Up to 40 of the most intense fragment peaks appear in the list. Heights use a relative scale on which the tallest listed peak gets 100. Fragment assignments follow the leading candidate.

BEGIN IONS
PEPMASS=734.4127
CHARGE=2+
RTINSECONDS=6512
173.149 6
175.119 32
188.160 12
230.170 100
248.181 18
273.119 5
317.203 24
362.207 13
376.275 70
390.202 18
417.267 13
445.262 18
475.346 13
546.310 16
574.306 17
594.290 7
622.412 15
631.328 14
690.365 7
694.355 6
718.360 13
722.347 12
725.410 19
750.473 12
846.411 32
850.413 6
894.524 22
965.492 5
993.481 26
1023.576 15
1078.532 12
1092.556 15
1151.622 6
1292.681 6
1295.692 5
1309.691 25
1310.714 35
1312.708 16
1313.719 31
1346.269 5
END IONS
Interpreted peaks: y1 +K[TMT6plex] = 376.275 | y2 +V = 475.346 | y3 +F = 622.412 | y4 +Q = 750.473 | y6 +GS = 894.524 | y7 +E = 1023.576 | y8 +Q = 1151.622 | b1 +[TMT6plex]-S = 317.203 | b2 +Q = 445.262 | b3 +E = 574.306 | b4 +G = 631.328 | b5 +S = 718.360 | b6 +Q = 846.411 | b7 +F = 993.481 | b8 +V = 1092.556 | a2 = 417.267 | a3 = 546.310 | a5 = 690.365 | a7 = 965.492 | prec-H2O 2+ = 725.410 | internal-GSQ = 273.119 | cleaved tag = 230.170
Top hit: [TMT6plex]-SQEGSQFVK[TMT6plex]
Posterior probability: 99%
PTMs: a TMT 6/10/11-plex tag on the N-terminus and a TMT 6/10/11-plex tag on K9 | Precursor mass error: -1.8 ppm | Matched intensity: 64% | Organism: Homo sapiens
Probably co-isolated: [TMT6plex]-C[Carbamidomethyl]FGQQTNLDR (2+), giving y1 = 175.119 | b3 = 594.290 | b4 = 722.347 | b5 = 850.413 | y9 = 1078.532

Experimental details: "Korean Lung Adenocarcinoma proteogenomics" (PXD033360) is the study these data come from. Organism of origin: Homo sapiens. Digestion of the proteins employed trypsin. Recorded with HCD fragmentation (instrument: Q Exactive).